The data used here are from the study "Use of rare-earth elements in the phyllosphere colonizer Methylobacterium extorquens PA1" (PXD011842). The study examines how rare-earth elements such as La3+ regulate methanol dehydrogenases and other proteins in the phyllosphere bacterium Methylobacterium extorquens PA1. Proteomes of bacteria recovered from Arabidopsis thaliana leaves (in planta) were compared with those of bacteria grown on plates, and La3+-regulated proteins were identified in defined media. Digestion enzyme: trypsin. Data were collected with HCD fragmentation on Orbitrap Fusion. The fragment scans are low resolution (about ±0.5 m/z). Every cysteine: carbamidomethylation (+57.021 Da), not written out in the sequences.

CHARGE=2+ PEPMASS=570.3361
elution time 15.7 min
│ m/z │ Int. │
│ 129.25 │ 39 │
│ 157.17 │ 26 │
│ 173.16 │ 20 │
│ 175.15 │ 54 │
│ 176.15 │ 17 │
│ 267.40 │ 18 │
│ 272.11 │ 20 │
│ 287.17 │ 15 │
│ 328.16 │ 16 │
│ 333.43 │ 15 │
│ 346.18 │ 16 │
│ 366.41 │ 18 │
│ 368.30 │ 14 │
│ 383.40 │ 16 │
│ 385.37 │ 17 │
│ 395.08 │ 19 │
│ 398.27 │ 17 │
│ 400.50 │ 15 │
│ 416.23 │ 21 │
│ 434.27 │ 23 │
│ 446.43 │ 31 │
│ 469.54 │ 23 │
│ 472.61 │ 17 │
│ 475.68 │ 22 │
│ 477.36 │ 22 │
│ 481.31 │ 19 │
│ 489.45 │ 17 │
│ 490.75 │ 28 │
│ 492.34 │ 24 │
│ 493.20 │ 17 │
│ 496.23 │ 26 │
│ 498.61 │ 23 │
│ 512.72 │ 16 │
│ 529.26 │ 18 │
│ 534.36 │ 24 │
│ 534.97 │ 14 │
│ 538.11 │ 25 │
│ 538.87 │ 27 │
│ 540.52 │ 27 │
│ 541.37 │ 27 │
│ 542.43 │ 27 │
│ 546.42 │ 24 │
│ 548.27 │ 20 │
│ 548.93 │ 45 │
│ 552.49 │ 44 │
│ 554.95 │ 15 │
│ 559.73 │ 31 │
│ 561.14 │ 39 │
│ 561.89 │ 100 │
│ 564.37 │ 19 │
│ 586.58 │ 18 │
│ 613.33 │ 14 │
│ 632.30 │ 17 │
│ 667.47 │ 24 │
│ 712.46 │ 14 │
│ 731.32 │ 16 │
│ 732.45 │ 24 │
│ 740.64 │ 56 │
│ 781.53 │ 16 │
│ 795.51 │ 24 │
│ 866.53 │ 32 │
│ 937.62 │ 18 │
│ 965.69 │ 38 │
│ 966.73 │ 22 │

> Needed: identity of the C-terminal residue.
Arginine (R)

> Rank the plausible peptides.
VGSRGPAVAAVR
Confidence: strong

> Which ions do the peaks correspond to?
- a2, 129.25
- b2, 157.17
- y1, 175.15
- y4-H2O or b9++, 398.27
- y4, 416.23
- y10++, 492.34
- p-H2O++, 561.14
- y8, 740.64
- b9, 795.51
- b10, 866.53
- a11, 937.62
- b11, 965.69
- b11 M+1, 966.73

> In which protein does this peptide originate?
L,D-transpeptidase family protein (KEC54_08040, A0A1P8QIM4), residues 94 to 105.

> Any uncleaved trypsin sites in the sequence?
1: after R4.